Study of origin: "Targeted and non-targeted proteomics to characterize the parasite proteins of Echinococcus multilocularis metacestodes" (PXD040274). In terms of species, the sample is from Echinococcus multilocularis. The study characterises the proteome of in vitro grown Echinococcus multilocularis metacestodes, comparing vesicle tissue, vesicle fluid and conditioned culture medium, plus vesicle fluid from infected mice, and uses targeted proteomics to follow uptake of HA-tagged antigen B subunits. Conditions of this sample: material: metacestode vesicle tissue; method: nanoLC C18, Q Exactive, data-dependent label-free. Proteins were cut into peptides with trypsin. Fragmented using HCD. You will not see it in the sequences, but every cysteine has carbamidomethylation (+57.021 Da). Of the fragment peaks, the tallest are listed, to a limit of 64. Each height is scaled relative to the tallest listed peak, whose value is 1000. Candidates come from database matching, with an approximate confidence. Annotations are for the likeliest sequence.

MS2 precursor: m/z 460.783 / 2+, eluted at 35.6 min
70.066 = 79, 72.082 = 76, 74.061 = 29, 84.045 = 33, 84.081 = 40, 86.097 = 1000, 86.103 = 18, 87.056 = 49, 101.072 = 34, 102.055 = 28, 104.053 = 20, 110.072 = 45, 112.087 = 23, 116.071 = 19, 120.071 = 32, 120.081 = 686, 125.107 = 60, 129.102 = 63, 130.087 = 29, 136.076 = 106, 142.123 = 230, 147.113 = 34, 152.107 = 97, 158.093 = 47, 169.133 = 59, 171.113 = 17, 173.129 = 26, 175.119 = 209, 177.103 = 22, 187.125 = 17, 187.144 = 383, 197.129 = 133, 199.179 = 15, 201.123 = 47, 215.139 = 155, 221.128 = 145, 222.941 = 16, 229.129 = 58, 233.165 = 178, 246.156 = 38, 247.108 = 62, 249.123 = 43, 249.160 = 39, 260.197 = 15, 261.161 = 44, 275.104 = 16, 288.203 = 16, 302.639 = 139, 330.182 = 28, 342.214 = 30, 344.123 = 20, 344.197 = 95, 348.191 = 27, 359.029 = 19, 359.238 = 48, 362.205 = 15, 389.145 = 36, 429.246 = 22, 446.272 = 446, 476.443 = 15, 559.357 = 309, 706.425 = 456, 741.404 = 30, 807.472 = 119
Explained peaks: L/I immonium = 86.097 | F immonium = 120.081 | y(6) = 706.425 | y(4) = 446.272 | a(2) = 187.144 | y(5) = 559.357 | y(1) = 175.119 | int. FL-28 = 233.165 | b(2) = 215.139 | int. TF-28 = 221.128 | b(2)-18 = 197.129 | y(7) = 807.472 | b(3)-18 = 344.197 | y(2)-17 = 229.129 | y(3) = 359.238 | int. LS = 201.123 | y(1)-17 = 158.093 | int. FL = 261.161 | int. TF = 249.123 | y(2) = 246.156 | y(3)-17 = 342.214 | T immonium = 74.061 | int. FLS-18 = 330.182 | int. FLS = 348.191 | int. LS-28 = 173.129 | R-17 immonium = 112.087 | y(4)-17 = 429.246 | b(3) = 362.205
Peptide call: LTFLSLAR (confidence 0.99)
Formula: C43H73N11O11
Theoretical neutral mass: 919.5491 Da
Explained intensity: 75%
Backbone bonds with an ion: 7 of 7
Taxon: Echinococcus multilocularis